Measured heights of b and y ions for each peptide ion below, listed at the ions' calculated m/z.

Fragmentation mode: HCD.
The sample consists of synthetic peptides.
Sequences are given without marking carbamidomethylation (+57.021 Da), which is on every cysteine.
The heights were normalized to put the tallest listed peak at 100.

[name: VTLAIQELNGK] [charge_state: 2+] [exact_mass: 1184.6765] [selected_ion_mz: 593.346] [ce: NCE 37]
1) 147.1128 [100.00] (y1)
2) 201.1234 [67.09] (b2)
3) 204.1343 [38.99] (y2)
4) 314.2074 [10.10] (b3)
5) 318.1772 [56.35] (y3)
6) 385.2445 [14.58] (b4)
7) 401.2269 [96.73] (y7++)
8) 431.2613 [40.36] (y4)
9) 560.3038 [46.63] (y5)
10) 688.3624 [52.25] (y6)
11) 801.4465 [60.25] (y7)
12) 872.4836 [67.68] (y8)
13) 985.5677 [24.79] (y9)

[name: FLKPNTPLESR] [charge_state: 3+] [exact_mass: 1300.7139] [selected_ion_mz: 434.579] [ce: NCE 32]
1) 175.1190 [30.69] (y1)
2) 261.1598 [20.21] (b2)
3) 262.1510 [10.16] (y2)
4) 301.1689 [52.29] (y5++)
5) 391.1936 [65.92] (y3)
6) 457.2405 [8.83] (y8++)
7) 504.2776 [93.85] (y4)
8) 521.2880 [12.36] (y9++)
9) 600.3504 [13.23] (b5)
10) 601.3304 [100.00] (y5)
11) 701.3981 [15.28] (b6)
12) 702.3781 [12.16] (y6)
13) 913.4738 [24.52] (y8)

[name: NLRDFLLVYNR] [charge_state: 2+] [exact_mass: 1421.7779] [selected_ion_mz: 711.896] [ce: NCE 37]
1) 175.1190 [100.00] (y1)
2) 228.1343 [29.27] (b2)
3) 289.1619 [19.04] (y2)
4) 323.6690 [1.39] (b5++)
5) 380.2110 [3.96] (b6++)
6) 384.2354 [21.30] (b3)
7) 436.7531 [2.32] (b7++)
8) 452.2252 [42.80] (y3)
9) 486.2873 [1.51] (b8++)
10) 499.2623 [36.25] (b4)
11) 551.2936 [47.24] (y4)
12) 598.3328 [13.15] (y9++)
13) 646.3307 [18.65] (b5)
14) 654.8748 [8.64] (y10++)
15) 664.3777 [61.91] (y5)
16) 759.4148 [57.67] (b6)
17) 777.4617 [41.75] (y6)
18) 872.4988 [88.67] (b7)
19) 924.5302 [65.53] (y7)
20) 971.5673 [53.86] (b8)
21) 1039.5571 [63.04] (y8)
22) 1134.6306 [12.27] (b9)
23) 1248.6736 [16.28] (b10)

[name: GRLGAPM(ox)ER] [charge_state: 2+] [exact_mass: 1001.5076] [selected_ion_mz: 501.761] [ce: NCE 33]
1) 175.1190 [100.00] (y1)
2) 214.1299 [35.42] (b2)
3) 276.6663 [16.00] (b6++)
4) 304.1616 [14.58] (y2)
5) 310.1471 [3.89] (y5++)
6) 327.2139 [5.66] (b3)
7) 350.1840 [5.38] (b7++)
8) 384.2354 [4.45] (b4)
9) 455.2725 [66.89] (b5)
10) 548.2497 [27.71] (y4)
11) 619.2868 [8.42] (y5)
12) 676.3083 [43.07] (y6)
13) 699.3607 [13.70] (b7)
14) 789.3923 [30.91] (y7)
15) 828.4033 [16.60] (b8)

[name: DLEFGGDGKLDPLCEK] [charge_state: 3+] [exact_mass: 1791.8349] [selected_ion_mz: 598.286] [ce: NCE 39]
1) 147.1128 [32.40] (y1)
2) 229.1183 [51.51] (b2)
3) 276.1554 [11.05] (y2)
4) 358.1609 [11.10] (b3)
5) 381.1786 [2.75] (y6++)
6) 436.1860 [50.24] (y3)
7) 501.7681 [2.94] (y8++)
8) 530.2788 [5.19] (y9++)
9) 549.2701 [9.12] (y4)
10) 562.2507 [4.74] (b5)
11) 587.7922 [2.79] (y10++)
12) 616.3030 [4.01] (y11++)
13) 644.8137 [10.00] (y12++)
14) 646.3229 [100.00] (y5)
15) 718.3480 [4.73] (y13++)
16) 761.3498 [12.39] (y6)
17) 874.4339 [14.55] (y7)
18) 919.4156 [3.74] (b9)
19) 1002.5289 [5.20] (y8)
20) 1059.5503 [6.81] (y9)
21) 1288.6201 [3.40] (y12)

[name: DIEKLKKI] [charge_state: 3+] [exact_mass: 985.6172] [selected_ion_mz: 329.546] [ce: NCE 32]
1) 132.1019 [52.10] (y1)
2) 229.1183 [14.70] (b2)
3) 251.1916 [4.57] (y4++)
4) 260.1969 [100.00] (y2)
5) 315.2391 [28.64] (y5++)
6) 358.1609 [1.20] (b3)
7) 379.7604 [69.48] (y6++)
8) 388.2918 [58.79] (y3)
9) 428.2686 [2.46] (b7++)
10) 436.3024 [21.09] (y7++)
11) 501.3759 [36.79] (y4)
12) 599.3399 [1.68] (b5)
13) 629.4709 [14.05] (y5)
14) 758.5134 [13.06] (y6)

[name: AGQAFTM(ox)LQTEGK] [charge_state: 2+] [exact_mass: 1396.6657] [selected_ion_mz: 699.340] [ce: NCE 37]
1) 129.0659 [34.89] (b2)
2) 147.1128 [8.36] (y1)
3) 204.1343 [43.68] (y2)
4) 257.1244 [100.00] (b3)
5) 328.1616 [26.39] (b4)
6) 333.1768 [15.70] (y3)
7) 411.7049 [0.67] (y7++)
8) 434.2245 [55.22] (y4)
9) 462.2288 [2.44] (y8++)
10) 475.2299 [2.10] (b5)
11) 535.7630 [1.25] (y9++)
12) 562.2831 [25.34] (y5)
13) 576.2776 [0.88] (b6)
14) 675.3672 [30.44] (y6)
15) 822.4026 [12.26] (y7)
16) 923.4503 [25.00] (y8)
17) 964.4557 [0.63] (b9)
18) 1070.5187 [15.15] (y9)
19) 1141.5558 [8.64] (y10)

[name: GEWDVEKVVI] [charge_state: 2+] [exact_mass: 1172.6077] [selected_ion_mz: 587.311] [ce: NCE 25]
1) 132.1019 [47.51] (y1)
2) 187.0713 [17.65] (b2)
3) 231.1703 [32.91] (y2)
4) 373.1506 [9.23] (b3)
5) 472.2296 [15.14] (b8++)
6) 488.1776 [8.51] (b4)
7) 494.2791 [32.45] (y8++)
8) 587.2460 [13.35] (b5)
9) 686.4447 [12.78] (y6)
10) 716.2886 [14.82] (b6)
11) 801.4716 [26.90] (y7)
12) 844.3835 [30.00] (b7)
13) 943.4520 [100.00] (b8)
14) 987.5510 [11.73] (y8)
15) 1042.5204 [52.34] (b9)

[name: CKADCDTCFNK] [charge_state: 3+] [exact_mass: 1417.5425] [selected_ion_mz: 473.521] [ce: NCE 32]
1) 147.1128 [39.50] (y1)
2) 238.1021 [9.16] (b4++)
3) 261.1557 [51.76] (y2)
4) 284.6310 [4.21] (y4++)
5) 289.1329 [23.44] (b2)
6) 318.1174 [13.42] (b5++)
7) 335.1549 [50.29] (y5++)
8) 360.1700 [17.19] (b3)
9) 375.6309 [15.83] (b6++)
10) 408.2242 [47.92] (y3)
11) 426.1548 [14.47] (b7++)
12) 475.1969 [40.19] (b4)
13) 506.1701 [3.95] (b8++)
14) 568.2548 [100.00] (y4)
15) 635.2276 [14.44] (b5)
16) 669.3025 [41.04] (y5)
17) 750.2545 [22.72] (b6)
18) 784.3294 [15.58] (y6)
19) 851.3022 [3.86] (b7)
20) 1011.3329 [3.90] (b8)

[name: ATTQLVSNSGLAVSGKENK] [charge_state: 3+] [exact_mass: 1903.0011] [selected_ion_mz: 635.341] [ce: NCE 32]
1) 147.1128 [13.96] (y1)
2) 173.0921 [27.17] (b2)
3) 261.1557 [20.17] (y2)
4) 331.6770 [7.65] (y6++)
5) 381.2112 [8.37] (y7++)
6) 390.1983 [9.32] (y3)
7) 402.1983 [16.96] (b4)
8) 416.7298 [12.41] (y8++)
9) 473.2718 [4.69] (y9++)
10) 515.2824 [16.87] (b5)
11) 545.2986 [18.52] (y11++)
12) 575.3148 [25.44] (y5)
13) 602.3200 [21.20] (y12++)
14) 614.3508 [5.91] (b6)
15) 645.8361 [100.00] (y13++)
16) 662.3468 [83.54] (y6)
17) 695.3702 [89.89] (y14++)
18) 751.9123 [74.61] (y15++)
19) 761.4152 [53.52] (y7)
20) 815.9416 [16.97] (y16++)
21) 832.4523 [62.50] (y8)
22) 866.4654 [18.05] (y17++)
23) 945.5364 [10.62] (y9)
24) 1002.5579 [23.33] (y10)
25) 1072.5634 [5.00] (b11)
26) 1089.5898 [13.22] (y11)
27) 1290.6648 [22.69] (y13)

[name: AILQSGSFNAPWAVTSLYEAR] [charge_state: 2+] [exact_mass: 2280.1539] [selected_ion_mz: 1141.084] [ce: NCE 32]
1) 175.1190 [9.58] (y1)
2) 185.1284 [21.77] (b2)
3) 246.1561 [13.79] (y2)
4) 298.2125 [12.32] (b3)
5) 375.1987 [9.90] (y3)
6) 426.2711 [3.04] (b4)
7) 513.3031 [3.45] (b5)
8) 538.2620 [16.70] (y4)
9) 651.3461 [5.82] (y5)
10) 657.3566 [2.08] (b7)
11) 738.3781 [16.28] (y6)
12) 739.3754 [5.47] (y13++)
13) 839.4258 [36.99] (y7)
14) 856.4255 [1.50] (y15++)
15) 918.4680 [3.19] (b9)
16) 938.4942 [17.16] (y8)
17) 989.5051 [12.34] (b10)
18) 1009.5313 [16.61] (y9)
19) 1195.6106 [6.87] (y10)
20) 1292.6633 [100.00] (y11)
21) 1363.7004 [26.17] (y12)
22) 1477.7434 [21.72] (y13)
23) 1624.8118 [9.82] (y14)
24) 1711.8439 [6.20] (y15)
25) 1768.8654 [9.12] (y16)
26) 1855.8973 [11.58] (y17)
27) 1983.9559 [1.58] (y18)

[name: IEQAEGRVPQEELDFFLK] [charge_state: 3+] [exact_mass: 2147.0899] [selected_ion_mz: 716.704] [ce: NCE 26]
1) 147.1128 [5.80] (y1)
2) 243.1339 [55.32] (b2)
3) 260.1969 [4.94] (y2)
4) 371.1925 [25.27] (b3)
5) 391.7260 [0.33] (y6++)
6) 392.7010 [3.23] (b7++)
7) 407.2653 [3.85] (y3)
8) 442.2296 [12.42] (b4)
9) 442.2352 [12.42] (b8++)
10) 490.7616 [0.59] (b9++)
11) 554.3337 [10.03] (y4)
12) 554.7909 [1.93] (b10++)
13) 571.2722 [3.95] (b5)
14) 619.3122 [1.56] (b11++)
15) 633.3243 [22.97] (y10++)
16) 669.3607 [6.42] (y5)
17) 682.8585 [1.35] (y11++)
18) 683.8335 [2.76] (b12++)
19) 760.9090 [3.32] (y12++)
20) 782.4447 [7.92] (y6)
21) 784.3948 [2.33] (b7)
22) 789.4197 [41.99] (y13++)
23) 797.8890 [0.62] (b14++)
24) 853.9410 [48.19] (y14++)
25) 871.4232 [2.47] (b15++)
26) 883.4632 [11.47] (b8)
27) 889.4596 [93.65] (y15++)
28) 911.4873 [8.34] (y7)
29) 953.4889 [100.00] (y16++)
30) 1001.4995 [2.37] (b17++)
31) 1018.0102 [23.50] (y17++)
32) 1040.5299 [8.50] (y8)
33) 1168.5885 [1.67] (y9)
34) 1265.6412 [6.02] (y10)
35) 1364.7096 [0.42] (y11)

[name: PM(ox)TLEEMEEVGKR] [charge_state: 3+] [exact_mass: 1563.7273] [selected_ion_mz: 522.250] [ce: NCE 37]
1) 175.1190 [85.99] (y1)
2) 180.6213 [2.67] (y3++)
3) 230.1555 [11.63] (y4++)
4) 245.0954 [44.87] (b2)
5) 294.6768 [3.02] (y5++)
6) 303.2139 [9.18] (y2)
7) 346.1431 [36.82] (b3)
8) 359.1981 [4.62] (y6++)
9) 360.2354 [100.00] (y3)
10) 424.7184 [4.22] (y7++)
11) 459.2272 [33.15] (b4)
12) 459.3038 [90.82] (y4)
13) 553.7610 [4.58] (y9++)
14) 588.2698 [26.25] (b5)
15) 588.3464 [86.91] (y5)
16) 610.3030 [3.89] (y10++)
17) 848.4294 [34.74] (y7)
18) 977.4720 [21.26] (y8)
19) 1106.5146 [23.86] (y9)
20) 1219.5988 [6.74] (y10)